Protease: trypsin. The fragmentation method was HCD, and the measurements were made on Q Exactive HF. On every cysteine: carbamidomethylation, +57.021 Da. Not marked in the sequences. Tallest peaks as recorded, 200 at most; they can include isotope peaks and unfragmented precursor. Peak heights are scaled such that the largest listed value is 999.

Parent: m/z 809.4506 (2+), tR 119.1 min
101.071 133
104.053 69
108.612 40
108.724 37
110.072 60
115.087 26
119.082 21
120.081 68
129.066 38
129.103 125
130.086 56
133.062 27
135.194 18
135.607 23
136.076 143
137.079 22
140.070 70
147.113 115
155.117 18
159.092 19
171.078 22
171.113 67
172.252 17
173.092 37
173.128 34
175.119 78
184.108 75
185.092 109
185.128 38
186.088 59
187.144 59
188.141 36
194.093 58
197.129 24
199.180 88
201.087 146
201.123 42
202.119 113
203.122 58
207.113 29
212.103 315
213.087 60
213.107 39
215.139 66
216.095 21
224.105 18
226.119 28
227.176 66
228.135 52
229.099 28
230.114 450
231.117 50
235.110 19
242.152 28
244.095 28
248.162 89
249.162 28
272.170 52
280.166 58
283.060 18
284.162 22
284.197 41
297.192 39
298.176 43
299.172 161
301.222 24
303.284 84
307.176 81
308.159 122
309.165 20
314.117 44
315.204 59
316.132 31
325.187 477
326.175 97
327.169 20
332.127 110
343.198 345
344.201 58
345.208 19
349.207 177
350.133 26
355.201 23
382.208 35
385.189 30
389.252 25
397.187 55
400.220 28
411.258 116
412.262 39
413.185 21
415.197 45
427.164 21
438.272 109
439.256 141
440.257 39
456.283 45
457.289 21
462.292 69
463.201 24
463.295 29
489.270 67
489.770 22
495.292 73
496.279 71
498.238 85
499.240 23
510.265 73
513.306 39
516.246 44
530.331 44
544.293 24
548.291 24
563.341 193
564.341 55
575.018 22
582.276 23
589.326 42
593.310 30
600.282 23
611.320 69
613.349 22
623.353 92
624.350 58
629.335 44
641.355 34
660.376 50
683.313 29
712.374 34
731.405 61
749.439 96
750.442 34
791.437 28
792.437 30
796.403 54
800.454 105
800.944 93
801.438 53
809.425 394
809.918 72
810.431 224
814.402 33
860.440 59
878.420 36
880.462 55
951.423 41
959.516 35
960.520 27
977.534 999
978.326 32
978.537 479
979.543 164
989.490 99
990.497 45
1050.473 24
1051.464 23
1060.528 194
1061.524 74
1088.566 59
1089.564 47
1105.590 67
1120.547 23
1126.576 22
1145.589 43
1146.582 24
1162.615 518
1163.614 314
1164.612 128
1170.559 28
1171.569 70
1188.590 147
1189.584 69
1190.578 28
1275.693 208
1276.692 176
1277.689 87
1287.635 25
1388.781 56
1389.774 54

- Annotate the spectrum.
  147.113: y1 +K, 248.162: y2 +T, 349.207: y3 +T, 462.292: y4 +I, 563.341: y5 +T, 749.439: y7 +SV, 977.534: y9 +PM, 489.270: y9²⁺, 1105.590: y10 +Q, 1162.615: y11 +G, 1275.693: y12 +I, 1388.781: y13 +I, 230.114: b2 +QT, 343.198: b3 +I, 456.283: b4 +I, 513.306: b5 +G, 129.103: y1-H2O, 130.086: y1-NH3, 959.516: y9-H2O, 1088.566: y10-NH3, 544.293: y10-H2O²⁺, 1145.589: y11-NH3, 212.103: b2-H2O, 213.087: b2-NH3, 325.187: b3-H2O, 326.175: b3-NH3, 438.272: b4-H2O, 439.256: b4-NH3, 495.292: b5-H2O, 496.279: b5-NH3, 623.353: b6-H2O, 101.071: a1, 202.119: a2, 315.204: a3, 171.113: internal IG, 173.128: internal VT-CO, 186.088: internal GQ, 187.144: internal TI-CO, 197.129: internal TI-H2O, 199.180: internal II-CO, 201.123: internal VT, 215.139: internal TI, 226.119: internal QP, 227.176: internal II, 229.099: internal PM, 284.197: internal IIG, 299.172: internal IGQ, 316.132: internal PMS, 516.246: internal PMSVT, 629.335: internal PMSVTI, 104.053: imm. M, 213.107: b2-H2O+i, 231.117: b2+i, 344.201: b3+i, 440.257: b4-NH3+i, 457.289: b4+i, 463.295: y4+i, 489.770: y9²⁺+i, 564.341: y5+i, 750.442: y7+i, 960.520: y9-H2O+i, 978.537: y9+i, 979.543: y9+2i, 1089.564: y10-NH3+i, 1146.582: y11-NH3+i, 1163.614: y11+i, 1164.612: y11+2i, 1276.692: y12+i, 1277.689: y12+2i, 1389.774: y13+i

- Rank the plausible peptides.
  {"QTIIGQPMSVTITTK": "confident, 99%"}

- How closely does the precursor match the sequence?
  The error is +3.6 ppm, given a calculated m/z of 809.4476.

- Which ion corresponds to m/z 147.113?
  At m/z 147.113: y1, corresponding to the last residue (K), charge 1+.

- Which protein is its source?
  Tripartite motif-containing protein 2 (TRIM2, Q9C040), residues 337 to 351.